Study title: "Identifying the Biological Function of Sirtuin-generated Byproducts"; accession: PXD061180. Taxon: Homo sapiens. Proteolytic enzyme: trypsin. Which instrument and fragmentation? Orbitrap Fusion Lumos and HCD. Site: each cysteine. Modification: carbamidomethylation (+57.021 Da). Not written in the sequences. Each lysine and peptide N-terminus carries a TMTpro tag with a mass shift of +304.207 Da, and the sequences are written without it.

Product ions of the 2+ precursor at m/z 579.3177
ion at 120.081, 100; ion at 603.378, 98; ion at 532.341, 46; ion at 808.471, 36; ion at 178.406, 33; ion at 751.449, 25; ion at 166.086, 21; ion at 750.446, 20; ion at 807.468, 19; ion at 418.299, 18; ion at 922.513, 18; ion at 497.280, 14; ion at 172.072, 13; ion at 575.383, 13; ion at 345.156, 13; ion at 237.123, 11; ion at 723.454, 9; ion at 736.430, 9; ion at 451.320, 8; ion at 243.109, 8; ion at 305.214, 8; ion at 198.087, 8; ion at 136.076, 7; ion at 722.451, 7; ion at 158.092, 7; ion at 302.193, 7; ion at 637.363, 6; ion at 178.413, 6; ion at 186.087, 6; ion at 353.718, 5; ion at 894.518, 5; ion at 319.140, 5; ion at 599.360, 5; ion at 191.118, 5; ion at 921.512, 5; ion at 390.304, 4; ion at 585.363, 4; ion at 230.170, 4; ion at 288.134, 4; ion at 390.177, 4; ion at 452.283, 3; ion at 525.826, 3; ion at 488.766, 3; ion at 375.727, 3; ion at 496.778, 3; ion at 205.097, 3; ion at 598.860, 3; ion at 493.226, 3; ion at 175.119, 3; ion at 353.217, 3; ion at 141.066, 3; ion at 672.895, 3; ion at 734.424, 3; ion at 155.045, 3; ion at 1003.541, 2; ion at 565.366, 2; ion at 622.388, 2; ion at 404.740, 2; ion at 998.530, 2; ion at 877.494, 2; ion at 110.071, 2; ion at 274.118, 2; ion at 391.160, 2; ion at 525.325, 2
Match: LNAFGNAF
Estimated confidence: 99%
Runners-up: none close
Modifications: only the fixed ones; Elemental formula: C48[13C]7H81N11[15N]2O14; Theoretical neutral mass: 1156.6201 Da; Mass error: +0.6 ppm; Intensity explained: 60%; Backbone bonds with an ion: 7 of 7; Peptide ends: one end was not made by the enzyme
Peak identities: {"120.08": "Imm-F", "158.09": "internal NA-CO", "166.09": "y1", "172.07": "internal GN", "186.09": "internal NA", "205.10": "internal FG", "237.12": "y2", "243.11": "internal GNA", "305.21": "tag ion", "319.14": "internal FGN", "390.18": "y4-H2O", "390.30": "a1", "391.16": "y4-NH3", "418.30": "b1", "532.34": "b2", "575.38": "a3", "585.36": "b3-H2O", "603.38": "b3", "722.45": "a4", "750.45": "b4", "807.47": "b5", "921.51": "b6"}